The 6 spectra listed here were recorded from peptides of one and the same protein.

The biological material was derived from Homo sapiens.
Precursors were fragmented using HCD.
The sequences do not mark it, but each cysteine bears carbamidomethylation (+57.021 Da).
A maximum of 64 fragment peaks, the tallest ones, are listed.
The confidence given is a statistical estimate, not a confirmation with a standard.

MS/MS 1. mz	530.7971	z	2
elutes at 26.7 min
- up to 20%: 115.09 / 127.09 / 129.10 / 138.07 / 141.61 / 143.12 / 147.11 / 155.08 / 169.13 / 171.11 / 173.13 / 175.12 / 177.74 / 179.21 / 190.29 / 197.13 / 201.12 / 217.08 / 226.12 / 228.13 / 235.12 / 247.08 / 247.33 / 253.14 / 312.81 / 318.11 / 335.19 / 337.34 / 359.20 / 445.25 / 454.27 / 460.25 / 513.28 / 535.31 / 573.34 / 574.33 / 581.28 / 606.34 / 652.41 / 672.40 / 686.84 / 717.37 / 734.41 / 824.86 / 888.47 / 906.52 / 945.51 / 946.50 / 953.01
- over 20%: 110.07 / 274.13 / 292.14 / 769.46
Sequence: GPHPVITPSR
ID confidence: 0.99
Lower-ranked matches: nothing close
Fragment annotation:
Imm-H: 110.07
a2: 127.09
b2: 155.08
internal PV-CO: 169.13
y1: 175.12
internal PV: 197.13
internal PH: 235.12
b3-H2O: 274.13
b3: 292.14
y3: 359.20
y8-NH3++: 445.25
y4: 460.25
y5: 573.34
y6: 672.40
y7: 769.46
y8: 906.52

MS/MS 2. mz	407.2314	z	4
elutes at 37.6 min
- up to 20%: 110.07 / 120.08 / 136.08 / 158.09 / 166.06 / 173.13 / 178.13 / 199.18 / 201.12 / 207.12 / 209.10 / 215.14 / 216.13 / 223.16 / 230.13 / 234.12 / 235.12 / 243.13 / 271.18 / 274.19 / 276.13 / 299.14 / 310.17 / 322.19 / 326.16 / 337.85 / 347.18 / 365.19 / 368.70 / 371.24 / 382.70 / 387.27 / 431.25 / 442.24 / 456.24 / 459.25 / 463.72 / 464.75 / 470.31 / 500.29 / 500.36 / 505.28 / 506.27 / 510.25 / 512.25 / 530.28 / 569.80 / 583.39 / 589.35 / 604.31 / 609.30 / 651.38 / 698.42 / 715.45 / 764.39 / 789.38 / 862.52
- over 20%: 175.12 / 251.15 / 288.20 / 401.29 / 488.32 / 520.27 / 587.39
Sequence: LHAHAPHFQVSLLR
ID confidence: 0.99
Lower-ranked matches: nothing close
Fragment annotation:
Imm-H: 110.07
Imm-F: 120.08
y1-NH3: 158.09
internal SL-CO: 173.13
y1: 175.12
internal SL: 201.12
internal PH-CO: 207.12
internal HA: 209.10
a2: 223.16
b4++: 230.13
internal PH: 235.12
b2: 251.15
y2-NH3: 271.18
internal FQ: 276.13
y2: 288.20
b3: 322.19
b9+++: 347.18
b7++: 382.70
y3: 401.29
a4: 431.25
b8++: 456.24
b4: 459.25
y4-H2O: 470.31
y4: 488.32
y8++: 500.29
internal PHFQ: 510.25
b9++: 520.27
b5: 530.28
b10++: 569.80
y5: 587.39
b11-H2O++: 604.31
y6-NH3: 698.42
y6: 715.45
b7: 764.39
y7: 862.52

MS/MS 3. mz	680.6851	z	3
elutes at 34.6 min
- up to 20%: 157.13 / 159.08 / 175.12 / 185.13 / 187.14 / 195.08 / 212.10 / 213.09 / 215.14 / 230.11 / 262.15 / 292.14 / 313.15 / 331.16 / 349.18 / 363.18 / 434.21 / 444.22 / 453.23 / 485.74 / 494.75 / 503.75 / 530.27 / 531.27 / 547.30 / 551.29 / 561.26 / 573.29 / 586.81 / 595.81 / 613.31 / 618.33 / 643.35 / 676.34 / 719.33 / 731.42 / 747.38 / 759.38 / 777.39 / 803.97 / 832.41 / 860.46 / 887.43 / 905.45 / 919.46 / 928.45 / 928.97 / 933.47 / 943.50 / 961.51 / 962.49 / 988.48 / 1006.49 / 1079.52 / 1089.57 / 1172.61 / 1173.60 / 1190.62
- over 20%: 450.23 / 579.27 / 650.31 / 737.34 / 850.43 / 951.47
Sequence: LAPGHAALETQTLSAETSSR
ID confidence: 0.99
Lower-ranked matches: nothing close
Fragment annotation:
a2: 157.13
internal SA: 159.08
y1: 175.12
b2: 185.13
internal TL-CO: 187.14
internal TQ-H2O: 212.10
internal TL: 215.14
internal TQ: 230.11
y2: 262.15
internal PGH: 292.14
internal TQT-H2O: 313.15
internal TQT: 331.16
y3: 349.18
internal APGH: 363.18
internal PGHAA: 434.21
y4: 450.23
y10-H2O++: 531.27
b6: 547.30
y5-H2O: 561.26
y5: 579.27
b12-H2O++: 586.81
b12++: 595.81
b7: 618.33
b13-H2O++: 643.35
y6: 650.31
y7-H2O: 719.33
b8: 731.42
y7: 737.34
y8-H2O: 832.41
y8: 850.43
b9: 860.46
y18-H2O++: 919.46
b19++: 933.47
b10-H2O: 943.50
y9: 951.47
b10: 961.51
y10: 1079.52
b11: 1089.57
b12-H2O: 1172.61
b12-NH3: 1173.60
b12: 1190.62

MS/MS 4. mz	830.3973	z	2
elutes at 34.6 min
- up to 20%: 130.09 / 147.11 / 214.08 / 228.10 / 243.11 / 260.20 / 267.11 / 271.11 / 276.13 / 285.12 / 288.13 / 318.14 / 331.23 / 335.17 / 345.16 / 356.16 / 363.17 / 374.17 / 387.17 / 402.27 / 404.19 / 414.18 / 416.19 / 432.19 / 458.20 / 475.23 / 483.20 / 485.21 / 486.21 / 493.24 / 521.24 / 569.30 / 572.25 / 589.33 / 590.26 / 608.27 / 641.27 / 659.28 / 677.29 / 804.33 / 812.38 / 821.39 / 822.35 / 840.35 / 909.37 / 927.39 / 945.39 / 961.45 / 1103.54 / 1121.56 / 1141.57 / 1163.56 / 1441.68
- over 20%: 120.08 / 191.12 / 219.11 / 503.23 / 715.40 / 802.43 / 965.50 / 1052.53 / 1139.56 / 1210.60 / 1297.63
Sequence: FAGSSASSYSPSEAALK
ID confidence: 0.99
Lower-ranked matches: nothing close
Fragment annotation:
Imm-F: 120.08
y1-NH3: 130.09
y1: 147.11
a2: 191.12
b2: 219.11
y2: 260.20
b3: 276.13
y3: 331.23
a4: 335.17
b4-H2O: 345.16
b4: 363.17
y4: 402.27
b5-H2O: 432.19
a6: 493.24
b6-H2O: 503.23
b6: 521.24
internal PSEAAL: 569.30
b7-H2O: 590.26
b7: 608.27
b8-H2O: 677.29
y7: 715.40
y8: 802.43
prec-H2O++: 821.39
b9-H2O: 840.35
b10-H2O: 927.39
b10: 945.39
y9: 965.50
y10: 1052.53
y11-H2O: 1121.56
y11: 1139.56
y12: 1210.60
y13: 1297.63
y15: 1441.68

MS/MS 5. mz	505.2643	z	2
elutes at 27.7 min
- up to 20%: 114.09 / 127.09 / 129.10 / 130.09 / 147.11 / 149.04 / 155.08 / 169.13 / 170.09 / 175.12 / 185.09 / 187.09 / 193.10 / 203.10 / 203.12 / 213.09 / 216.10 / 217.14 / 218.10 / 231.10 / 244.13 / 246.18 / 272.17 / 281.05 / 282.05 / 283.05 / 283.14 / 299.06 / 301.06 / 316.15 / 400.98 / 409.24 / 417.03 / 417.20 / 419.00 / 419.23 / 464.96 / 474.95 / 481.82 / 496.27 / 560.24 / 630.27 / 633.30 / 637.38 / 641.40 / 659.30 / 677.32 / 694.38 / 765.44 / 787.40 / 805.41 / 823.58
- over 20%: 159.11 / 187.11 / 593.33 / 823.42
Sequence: SVETPSYVK
ID confidence: 0.99
Lower-ranked matches: nothing close
Fragment annotation:
y1-H2O: 129.10
y1-NH3: 130.09
y1: 147.11
a2: 159.11
internal PS: 185.09
b2: 187.11
internal ET-CO: 203.10
internal ET-H2O: 213.09
internal ET: 231.10
y2: 246.18
b3: 316.15
y3: 409.24
b4: 417.20
y4: 496.27
y5: 593.33
y6: 694.38
y7-H2O: 805.41
y7: 823.42

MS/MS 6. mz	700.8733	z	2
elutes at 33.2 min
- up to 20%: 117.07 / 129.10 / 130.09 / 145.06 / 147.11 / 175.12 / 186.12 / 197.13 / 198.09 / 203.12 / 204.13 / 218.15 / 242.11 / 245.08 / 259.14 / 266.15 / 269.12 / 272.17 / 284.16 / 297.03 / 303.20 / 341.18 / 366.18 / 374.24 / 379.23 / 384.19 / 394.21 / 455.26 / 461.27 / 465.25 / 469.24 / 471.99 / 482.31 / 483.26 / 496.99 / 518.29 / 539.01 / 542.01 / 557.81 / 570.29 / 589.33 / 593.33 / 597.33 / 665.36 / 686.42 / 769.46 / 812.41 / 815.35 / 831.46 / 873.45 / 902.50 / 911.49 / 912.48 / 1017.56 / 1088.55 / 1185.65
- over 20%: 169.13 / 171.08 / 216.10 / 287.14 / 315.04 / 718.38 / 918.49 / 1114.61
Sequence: SGAAPVSIEAGSAVGK
ID confidence: 0.99
Lower-ranked matches: nothing close
Fragment annotation:
a2: 117.07
y1-H2O: 129.10
y1-NH3: 130.09
b2: 145.06
y1: 147.11
internal PV-CO: 169.13
y2-H2O: 186.12
internal PV: 197.13
b3-H2O: 198.09
y2: 204.13
b3: 216.10
a4: 259.14
internal PVS-H2O: 266.15
b4-H2O: 269.12
internal PVS: 284.16
b4: 287.14
y3: 303.20
b5-H2O: 366.18
y4: 374.24
b5: 384.19
a6: 455.26
y5: 461.27
b6-H2O: 465.25
b6: 483.26
y6: 518.29
y12++: 557.81
b7: 570.29
y7: 589.33
y13++: 593.33
internal PVSIEA: 597.33
b8-H2O: 665.36
y8: 718.38
b9: 812.41
y9: 831.46
y10: 918.49
y11: 1017.56
y12: 1114.61
y13: 1185.65

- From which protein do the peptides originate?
  Mucin-20 (MUC20, Q8N307).

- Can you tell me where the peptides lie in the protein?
  LAPGHAALETQTLSAETSSR (48-67), GPHPVITPSR (201-210), SVETPSYVK (537-545), SGAAPVSIEAGSAVGK (547-562), FAGSSASSYSPSEAALK (566-582), LHAHAPHFQVSLLR (692-705).

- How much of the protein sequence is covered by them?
  86 out of 709 residues (12%).